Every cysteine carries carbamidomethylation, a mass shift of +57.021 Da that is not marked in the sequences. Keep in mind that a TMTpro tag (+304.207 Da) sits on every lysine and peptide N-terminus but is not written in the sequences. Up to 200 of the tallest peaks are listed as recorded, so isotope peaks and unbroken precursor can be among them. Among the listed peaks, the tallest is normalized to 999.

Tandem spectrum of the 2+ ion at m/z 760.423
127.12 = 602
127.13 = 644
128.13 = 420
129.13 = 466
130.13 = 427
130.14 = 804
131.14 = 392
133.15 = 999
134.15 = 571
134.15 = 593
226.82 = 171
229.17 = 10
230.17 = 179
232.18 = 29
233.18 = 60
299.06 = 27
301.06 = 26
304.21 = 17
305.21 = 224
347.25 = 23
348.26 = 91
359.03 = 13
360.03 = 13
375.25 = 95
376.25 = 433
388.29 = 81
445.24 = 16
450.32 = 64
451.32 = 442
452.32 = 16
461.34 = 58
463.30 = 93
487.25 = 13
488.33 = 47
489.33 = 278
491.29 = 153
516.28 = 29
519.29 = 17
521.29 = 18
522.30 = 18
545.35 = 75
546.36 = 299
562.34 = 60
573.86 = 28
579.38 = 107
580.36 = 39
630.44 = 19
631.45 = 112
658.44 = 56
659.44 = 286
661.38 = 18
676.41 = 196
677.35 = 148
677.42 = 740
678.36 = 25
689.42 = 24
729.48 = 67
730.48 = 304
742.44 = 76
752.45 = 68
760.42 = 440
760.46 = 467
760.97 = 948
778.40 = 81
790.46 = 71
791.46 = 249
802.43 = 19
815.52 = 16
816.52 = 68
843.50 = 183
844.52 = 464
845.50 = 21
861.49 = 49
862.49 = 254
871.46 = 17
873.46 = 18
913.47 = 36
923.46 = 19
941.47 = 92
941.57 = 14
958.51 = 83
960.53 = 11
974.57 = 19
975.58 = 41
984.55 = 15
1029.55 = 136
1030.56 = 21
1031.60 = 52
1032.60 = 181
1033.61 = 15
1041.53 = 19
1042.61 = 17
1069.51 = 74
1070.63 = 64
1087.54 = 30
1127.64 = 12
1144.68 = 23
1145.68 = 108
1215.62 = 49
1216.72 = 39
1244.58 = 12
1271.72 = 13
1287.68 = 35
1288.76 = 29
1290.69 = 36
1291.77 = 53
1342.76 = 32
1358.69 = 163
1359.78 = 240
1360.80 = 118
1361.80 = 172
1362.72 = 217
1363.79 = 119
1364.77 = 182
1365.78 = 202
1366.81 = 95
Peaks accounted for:
reporter	127.12
reporter	127.13
reporter	128.13
reporter	129.13
reporter	130.13
reporter	130.14
reporter	131.14
reporter	133.15
reporter	134.15
reporter	134.15
intact tag	305.21
y1	451.32
y1+i	452.32
a1	463.30
b1	491.29
y2	579.38
b3	677.35
b3+i	678.36
y3	742.44
precursor^2	760.42
b4	778.40
y4	843.50
a5	913.47
b5-18	923.46
b5	941.47
y5	958.51
y6	1029.55
y6+i	1030.56
Candidates:
  WADTYQK (0.99)
Modifications: only the fixed ones | Matched intensity: 47% | Bonds covered: 6 of 6 | Measured neutral mass: 1518.831 Da | Order not fixed by the main ion series: none
Probable second peptide in the scan: AIGIANPEK, charge 2, m/z 760.97; its peaks: b2 489.33, b3 546.36, y2 580.36, b4 659.44, y3 677.42, b5 730.48, y4 791.46, b6 844.52, y5 862.49, b7 941.57, y6 975.58, y7 1032.60, y8 1145.68

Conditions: The digest was prepared with trypsin. Run on Orbitrap Fusion Lumos.